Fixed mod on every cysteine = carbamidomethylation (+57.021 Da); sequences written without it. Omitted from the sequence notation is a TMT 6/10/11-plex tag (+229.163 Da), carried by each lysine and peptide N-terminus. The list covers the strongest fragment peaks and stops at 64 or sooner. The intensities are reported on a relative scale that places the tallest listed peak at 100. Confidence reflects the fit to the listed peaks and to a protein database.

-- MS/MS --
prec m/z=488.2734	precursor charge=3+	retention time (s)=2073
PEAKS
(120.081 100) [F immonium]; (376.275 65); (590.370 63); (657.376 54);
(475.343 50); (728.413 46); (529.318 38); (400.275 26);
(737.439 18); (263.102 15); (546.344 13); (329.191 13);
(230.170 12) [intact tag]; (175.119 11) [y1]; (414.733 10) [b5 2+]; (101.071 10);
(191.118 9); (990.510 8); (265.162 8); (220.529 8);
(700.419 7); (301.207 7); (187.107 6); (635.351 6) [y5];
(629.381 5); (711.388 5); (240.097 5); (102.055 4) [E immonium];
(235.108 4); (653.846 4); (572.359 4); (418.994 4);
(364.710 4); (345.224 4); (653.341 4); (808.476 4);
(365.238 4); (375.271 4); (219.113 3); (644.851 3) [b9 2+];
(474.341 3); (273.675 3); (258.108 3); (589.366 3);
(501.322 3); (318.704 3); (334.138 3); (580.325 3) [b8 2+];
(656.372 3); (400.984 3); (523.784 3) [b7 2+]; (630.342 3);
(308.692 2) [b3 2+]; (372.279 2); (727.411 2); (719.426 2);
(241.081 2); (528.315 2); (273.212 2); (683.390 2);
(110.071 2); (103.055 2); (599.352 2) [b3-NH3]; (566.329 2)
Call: MVRPDAFLER, 0.95
Mods: only the fixed ones; Precursor mass error: +1.3 ppm; Bond coverage: 5 of 9; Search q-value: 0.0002; Precursor neutral mass: 1461.798 Da; Residues whose order the peaks leave open: M1-R3, P4-D5, A6-F7
Likely co-fragmented peptide: AVEQAFDVK (3+, m/z 488.96): y1 376.275, b2 400.275, y2 475.343, b3 529.318, y3 590.370, b4 657.376, b5 728.413, y4 737.439, y5 808.476, b7 990.510

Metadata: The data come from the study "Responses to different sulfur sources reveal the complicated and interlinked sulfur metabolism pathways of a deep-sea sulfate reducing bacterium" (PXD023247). Organism: Oceanidesulfovibrio marinus. Sample details: run type: fraction series; strain: CS1; material: cells. The protease here was trypsin. Data were collected with HCD fragmentation on Q Exactive Plus.